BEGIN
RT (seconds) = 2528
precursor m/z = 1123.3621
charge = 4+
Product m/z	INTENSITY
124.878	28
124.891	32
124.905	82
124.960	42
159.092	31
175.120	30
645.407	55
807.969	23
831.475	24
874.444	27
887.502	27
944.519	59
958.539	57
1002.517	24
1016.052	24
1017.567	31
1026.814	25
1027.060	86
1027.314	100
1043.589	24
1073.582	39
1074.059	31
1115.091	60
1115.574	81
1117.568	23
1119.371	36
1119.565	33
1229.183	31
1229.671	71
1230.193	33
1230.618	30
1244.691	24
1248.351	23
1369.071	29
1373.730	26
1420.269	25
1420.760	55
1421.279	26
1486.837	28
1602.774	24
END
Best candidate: SLWPHKDLLDVDQLSKDELLHLLDTAAQFHEINRRPVK
Confidence: uncertain, 60%
Other candidates: something else, uncertain, 40%
Precursor neutral mass: 4489.419 Da
Assignments:
W immonium: 159.092
b15^2: 874.444
b9-NH3: 1073.582

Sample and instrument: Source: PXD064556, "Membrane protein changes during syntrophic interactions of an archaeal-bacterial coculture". Species in the dataset: Nitratidesulfovibrio vulgaris str. Hildenborough and Methanococcus maripaludis S2. Proteins were proteolysed with trypsin. Tandem mass spectra were obtained on Orbitrap Exploris 480 by means of HCD fragmentation.